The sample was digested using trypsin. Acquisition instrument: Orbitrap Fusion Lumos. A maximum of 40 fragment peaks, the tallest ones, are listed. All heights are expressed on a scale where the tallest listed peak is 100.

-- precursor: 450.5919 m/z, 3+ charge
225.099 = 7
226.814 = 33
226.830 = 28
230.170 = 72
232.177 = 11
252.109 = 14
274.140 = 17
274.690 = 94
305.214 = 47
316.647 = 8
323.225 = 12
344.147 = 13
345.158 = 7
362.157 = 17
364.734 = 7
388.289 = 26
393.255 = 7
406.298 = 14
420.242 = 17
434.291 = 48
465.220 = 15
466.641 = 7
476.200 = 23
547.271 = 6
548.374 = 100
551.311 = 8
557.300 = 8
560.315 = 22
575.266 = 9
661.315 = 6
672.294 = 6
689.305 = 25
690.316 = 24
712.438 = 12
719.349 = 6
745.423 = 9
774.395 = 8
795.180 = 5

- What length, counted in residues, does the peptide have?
  The peptide has 10 residues.

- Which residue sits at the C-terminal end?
  Lysine (K)

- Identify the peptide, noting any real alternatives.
  SHHNVGGLPK[+304.2071] (confidence 99%)

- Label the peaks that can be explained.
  [(225.099, "b(2)"), (252.109, "int HN"), (274.690, "y(2)++"), (305.214, "whole tag"), (316.647, "b(6)++"), (344.147, "b(3)-H2O"), (345.158, "b(7)++"), (362.157, "b(3)"), (434.291, "y(1)-NH3"), (476.200, "b(4)"), (547.271, "a(5)"), (548.374, "y(2)"), (575.266, "b(5)"), (661.315, "a(7)"), (672.294, "b(7)-NH3"), (689.305, "b(7)")]

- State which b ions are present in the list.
  b2, b3, b4, b5, b6 and b7.

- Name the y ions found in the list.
  y2.